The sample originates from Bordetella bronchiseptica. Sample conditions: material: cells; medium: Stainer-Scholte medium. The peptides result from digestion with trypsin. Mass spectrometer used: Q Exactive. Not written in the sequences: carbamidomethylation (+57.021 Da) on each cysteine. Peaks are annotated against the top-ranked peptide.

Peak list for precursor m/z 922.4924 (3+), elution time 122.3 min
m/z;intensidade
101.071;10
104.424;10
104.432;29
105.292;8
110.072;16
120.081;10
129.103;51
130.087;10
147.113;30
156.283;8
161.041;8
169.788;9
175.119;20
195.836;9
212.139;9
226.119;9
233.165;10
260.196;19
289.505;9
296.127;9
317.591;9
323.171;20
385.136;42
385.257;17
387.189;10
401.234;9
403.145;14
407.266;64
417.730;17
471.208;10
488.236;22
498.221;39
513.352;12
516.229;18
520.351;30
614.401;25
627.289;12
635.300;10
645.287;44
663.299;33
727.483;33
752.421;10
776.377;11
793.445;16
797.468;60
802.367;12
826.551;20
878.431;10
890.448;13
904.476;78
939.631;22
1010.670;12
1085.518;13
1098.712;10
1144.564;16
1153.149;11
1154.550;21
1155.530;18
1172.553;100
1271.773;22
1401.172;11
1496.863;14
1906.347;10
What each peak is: imm(Q) = 101.07; y1 = 175.12; int. PPQ = 323.17; y3 = 385.26; y4 = 513.35; y5 = 614.40; b12^2 = 635.30; y6 = 727.48; y15^2 = 797.47; b7 = 802.37; y7 = 826.55; y8 = 939.63; y9 = 1010.67; a11 = 1144.56; y22^2 = 1153.15; b11-H2O = 1154.55; b11-NH3 = 1155.53; b11 = 1172.55; y12 = 1271.77; y14 = 1496.86
Leading candidate: ETTEANRPTATPPQSSSALVITKPLR, fairly confident
PTMs: none; Molecular formula: C118H201N35O41; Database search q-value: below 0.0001; Species: Bordetella bronchiseptica; Residues the ladder does not order: E1-E4, A5-R7, P8-T11, P13-Q14, P24-L25